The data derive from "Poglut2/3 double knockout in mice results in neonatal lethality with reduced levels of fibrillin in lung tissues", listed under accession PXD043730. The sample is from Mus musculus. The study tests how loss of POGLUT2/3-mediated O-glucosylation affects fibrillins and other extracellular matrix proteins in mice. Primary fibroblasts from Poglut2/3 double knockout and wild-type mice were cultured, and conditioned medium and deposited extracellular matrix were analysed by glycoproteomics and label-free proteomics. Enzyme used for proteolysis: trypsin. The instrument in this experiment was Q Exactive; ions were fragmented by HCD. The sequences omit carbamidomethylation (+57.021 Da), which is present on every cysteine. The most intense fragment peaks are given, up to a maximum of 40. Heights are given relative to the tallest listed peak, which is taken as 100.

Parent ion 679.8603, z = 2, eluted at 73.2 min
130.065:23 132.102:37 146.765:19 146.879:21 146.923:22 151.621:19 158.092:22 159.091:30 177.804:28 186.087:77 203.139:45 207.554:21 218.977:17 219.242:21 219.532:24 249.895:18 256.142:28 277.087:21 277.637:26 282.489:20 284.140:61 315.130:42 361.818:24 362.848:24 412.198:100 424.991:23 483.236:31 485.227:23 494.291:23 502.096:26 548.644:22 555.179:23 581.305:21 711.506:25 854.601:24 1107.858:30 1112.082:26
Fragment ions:
132.102  y1
203.139  y2
186.087  b2
315.130  b3
158.092  a2
412.198  PWQ internal
483.236  PWQA internal
159.091  immonium W
Top hit: NAELGLFPWQAL (confidence 80%)
Measured neutral mass: 1357.706 Da